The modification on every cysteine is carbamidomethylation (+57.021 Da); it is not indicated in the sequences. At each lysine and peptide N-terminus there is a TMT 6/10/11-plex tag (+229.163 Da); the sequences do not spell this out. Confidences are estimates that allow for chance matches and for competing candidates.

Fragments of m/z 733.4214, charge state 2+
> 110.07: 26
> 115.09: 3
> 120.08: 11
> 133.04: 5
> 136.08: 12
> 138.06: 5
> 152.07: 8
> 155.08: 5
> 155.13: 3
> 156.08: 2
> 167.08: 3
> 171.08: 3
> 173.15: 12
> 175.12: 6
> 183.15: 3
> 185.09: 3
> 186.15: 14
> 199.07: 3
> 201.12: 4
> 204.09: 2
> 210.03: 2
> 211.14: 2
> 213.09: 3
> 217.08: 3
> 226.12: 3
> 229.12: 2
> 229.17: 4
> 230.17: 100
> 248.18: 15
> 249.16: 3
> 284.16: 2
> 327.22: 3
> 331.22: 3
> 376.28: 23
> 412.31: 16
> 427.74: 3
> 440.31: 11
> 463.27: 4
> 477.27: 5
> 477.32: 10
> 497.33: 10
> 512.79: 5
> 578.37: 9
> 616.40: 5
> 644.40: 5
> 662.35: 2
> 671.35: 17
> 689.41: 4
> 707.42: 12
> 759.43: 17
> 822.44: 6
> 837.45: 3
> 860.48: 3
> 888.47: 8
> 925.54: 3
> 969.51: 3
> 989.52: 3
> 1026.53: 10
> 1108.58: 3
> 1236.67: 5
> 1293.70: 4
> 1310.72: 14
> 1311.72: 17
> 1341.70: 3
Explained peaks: {"tag ion": 230.17, "y1": 376.28, "b5": 759.43, "a2": 412.31, "y4": 707.42, "imm(F)": 120.08, "b2": 440.31, "b3": 497.33, "y7": 1026.53, "y2": 477.32, "y3": 578.37, "b6": 888.47, "y5": 822.44, "a4": 616.40, "b4": 644.40, "y4-H2O": 689.41, "b7": 989.52, "y6": 969.51, "a6": 860.48, "b1": 327.22}
Interpretation: PIGFN[+0.9840]ETTK (confidence 0.99)
Modified residues: deamidation on N5 | Formula: C61[13C]8H110N12[15N]2O20 | Error: +3.6 ppm | Explained intensity: 51% | Cleavages seen: 8 of 8 | Stretches of unproven order: none

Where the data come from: Material from Mus musculus was analysed. Conditions of this sample: strain: C57BL/6J; material: pancreatic islets.